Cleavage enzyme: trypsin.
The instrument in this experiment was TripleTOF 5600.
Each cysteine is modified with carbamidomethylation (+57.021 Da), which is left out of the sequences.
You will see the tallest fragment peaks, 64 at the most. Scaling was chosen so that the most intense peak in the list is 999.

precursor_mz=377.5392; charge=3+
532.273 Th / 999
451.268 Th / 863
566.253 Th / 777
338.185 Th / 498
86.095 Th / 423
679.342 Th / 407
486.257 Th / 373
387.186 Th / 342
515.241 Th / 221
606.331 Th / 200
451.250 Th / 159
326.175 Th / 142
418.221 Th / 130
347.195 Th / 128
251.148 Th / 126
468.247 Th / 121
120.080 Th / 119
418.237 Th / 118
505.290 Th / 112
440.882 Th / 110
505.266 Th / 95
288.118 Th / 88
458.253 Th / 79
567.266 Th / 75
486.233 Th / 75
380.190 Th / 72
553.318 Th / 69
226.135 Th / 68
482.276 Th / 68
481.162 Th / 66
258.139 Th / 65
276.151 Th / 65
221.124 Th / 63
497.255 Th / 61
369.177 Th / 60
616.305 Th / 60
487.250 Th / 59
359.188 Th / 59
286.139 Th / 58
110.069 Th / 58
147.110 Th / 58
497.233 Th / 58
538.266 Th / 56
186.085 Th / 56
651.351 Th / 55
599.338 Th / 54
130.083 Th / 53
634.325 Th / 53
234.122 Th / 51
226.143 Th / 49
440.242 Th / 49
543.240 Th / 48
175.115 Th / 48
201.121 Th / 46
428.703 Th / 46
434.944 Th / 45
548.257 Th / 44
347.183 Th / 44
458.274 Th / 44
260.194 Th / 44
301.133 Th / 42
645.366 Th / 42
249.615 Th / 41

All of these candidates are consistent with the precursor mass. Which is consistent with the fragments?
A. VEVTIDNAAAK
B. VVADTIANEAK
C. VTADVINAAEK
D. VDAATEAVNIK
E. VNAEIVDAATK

It is C, VTADVINAAEK.

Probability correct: 99%
Peak annotations:
| m/z | ion |
|---|---|
| 532.273 | y5 |
| 86.095 | imm L/I |
| 486.257 | b5 |
| 387.186 | b4 |
| 515.241 | y5-NH3 |
| 347.195 | y3 |
| 468.247 | b5-H2O |
| 418.237 | y4 |
| 288.118 | internal TAD |
| 276.151 | y2 |
| 369.177 | b4-H2O |
| 286.139 | internal ADV |
| 147.110 | y1 |
| 599.338 | b6 |
| 201.121 | b2 |
| 645.366 | y6 |